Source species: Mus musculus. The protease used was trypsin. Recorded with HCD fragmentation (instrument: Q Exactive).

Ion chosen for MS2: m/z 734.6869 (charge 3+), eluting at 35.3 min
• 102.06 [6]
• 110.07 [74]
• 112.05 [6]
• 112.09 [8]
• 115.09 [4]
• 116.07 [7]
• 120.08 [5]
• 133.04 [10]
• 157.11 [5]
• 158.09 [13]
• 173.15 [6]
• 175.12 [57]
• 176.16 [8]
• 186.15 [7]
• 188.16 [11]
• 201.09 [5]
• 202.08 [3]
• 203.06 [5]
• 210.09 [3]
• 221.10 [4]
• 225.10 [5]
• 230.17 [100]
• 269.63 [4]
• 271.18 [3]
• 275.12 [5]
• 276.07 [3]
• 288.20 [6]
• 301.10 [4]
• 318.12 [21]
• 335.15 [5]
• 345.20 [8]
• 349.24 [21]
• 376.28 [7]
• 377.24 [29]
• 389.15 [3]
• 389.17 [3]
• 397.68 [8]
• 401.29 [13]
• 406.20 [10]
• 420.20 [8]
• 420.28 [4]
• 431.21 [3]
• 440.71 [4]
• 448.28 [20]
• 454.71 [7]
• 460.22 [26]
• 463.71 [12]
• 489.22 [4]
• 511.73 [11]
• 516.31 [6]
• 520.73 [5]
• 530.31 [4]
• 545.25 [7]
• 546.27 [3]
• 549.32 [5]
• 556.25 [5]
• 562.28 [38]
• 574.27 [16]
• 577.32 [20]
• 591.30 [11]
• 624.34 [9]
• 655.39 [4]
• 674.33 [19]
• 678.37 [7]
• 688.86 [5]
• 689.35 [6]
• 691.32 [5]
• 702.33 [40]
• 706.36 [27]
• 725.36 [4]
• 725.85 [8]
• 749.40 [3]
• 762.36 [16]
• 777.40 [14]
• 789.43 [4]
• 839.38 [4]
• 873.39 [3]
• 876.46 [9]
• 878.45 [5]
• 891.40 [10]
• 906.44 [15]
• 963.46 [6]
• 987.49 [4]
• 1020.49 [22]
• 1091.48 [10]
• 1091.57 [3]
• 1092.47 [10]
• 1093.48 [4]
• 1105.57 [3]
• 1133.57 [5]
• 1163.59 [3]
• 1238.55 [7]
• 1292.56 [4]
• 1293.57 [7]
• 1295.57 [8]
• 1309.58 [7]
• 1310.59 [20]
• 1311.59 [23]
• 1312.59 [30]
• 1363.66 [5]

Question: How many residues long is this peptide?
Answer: The peptide is 17 residues long.

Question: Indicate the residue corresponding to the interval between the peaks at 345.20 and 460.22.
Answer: Here the gap is 115.02, a match for aspartate (D) with its residue mass of 115.03.

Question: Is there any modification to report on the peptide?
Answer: The answer is yes: a TMT 6/10/11-plex tag on the N-terminus and carbamidomethylation on C13.

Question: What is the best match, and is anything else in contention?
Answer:
#1 [TMT6plex]-DDNQHSNASQSLC[Carbamidomethyl]DIIR: very high, 99%

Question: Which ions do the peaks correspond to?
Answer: y1 = 175.12, y2 = 288.20, y3 = 401.29, y4 = 516.31, y6 = 789.43, y7 = 876.46, y12 = 1363.66, b1 = 345.20, b2 = 460.22, b3 = 574.27, b4 = 702.33, b5 = 839.38, b5^2+ = 420.20, b6^2+ = 463.71, b7^2+ = 520.73, b8^2+ = 556.25, y1-H2O = 157.11, y1-NH3 = 158.09, y2-NH3 = 271.18, y8-NH3 = 987.49, b6-H2O^2+ = 454.71, b7-H2O^2+ = 511.73, b8-H2O = 1093.48, a3 = 546.27, a4 = 674.33, int LC[Carbamidomethyl]D = 389.15, imm. H = 110.07, imm. R-NH3 = 112.09, imm. C(cam) = 133.04, cleaved tag = 230.17
Probably mixed in: [TMT6plex]-FAEEAEGGLC[Carbamidomethyl]R/2 at m/z 734.36, with y2 = 335.15, b2 = 448.28, y5 = 562.28, b3 = 577.32, y6 = 691.32, b4 = 706.36, y7 = 762.36, b5 = 777.40, y8 = 891.40, b6 = 906.44, b7 = 963.46, b8 = 1020.49, y10 = 1091.48, b9 = 1133.57